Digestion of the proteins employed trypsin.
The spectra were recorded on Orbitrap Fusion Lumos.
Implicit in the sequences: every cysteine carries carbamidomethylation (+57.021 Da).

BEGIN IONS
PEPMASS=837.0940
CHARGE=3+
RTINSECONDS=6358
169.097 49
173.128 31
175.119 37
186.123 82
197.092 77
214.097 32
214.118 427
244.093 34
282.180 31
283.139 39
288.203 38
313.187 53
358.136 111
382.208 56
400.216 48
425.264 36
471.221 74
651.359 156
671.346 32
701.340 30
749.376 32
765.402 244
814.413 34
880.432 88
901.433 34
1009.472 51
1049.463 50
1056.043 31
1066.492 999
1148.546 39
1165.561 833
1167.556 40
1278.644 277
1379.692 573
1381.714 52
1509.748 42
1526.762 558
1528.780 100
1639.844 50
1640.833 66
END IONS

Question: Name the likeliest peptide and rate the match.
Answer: VNVSINDQLFTIVGEDNPEHIR
Reliability: confident
Other contenders: none close

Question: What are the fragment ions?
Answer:
mz,ion
175.119,y1
186.123,a2
197.092,b2-NH3
214.118,b2
244.093,int DQ
288.203,y2
313.187,b3
358.136,int NDQ
382.208,b4-H2O
400.216,b4
425.264,y3
471.221,int INDQ
651.359,y5
765.402,y6
880.432,y7
1009.472,y8
1049.463,y9-NH3
1066.492,y9
1165.561,y10
1278.644,y11
1379.692,y12
1526.762,y13
1639.844,y14

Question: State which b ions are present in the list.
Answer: b2, b3 and b4.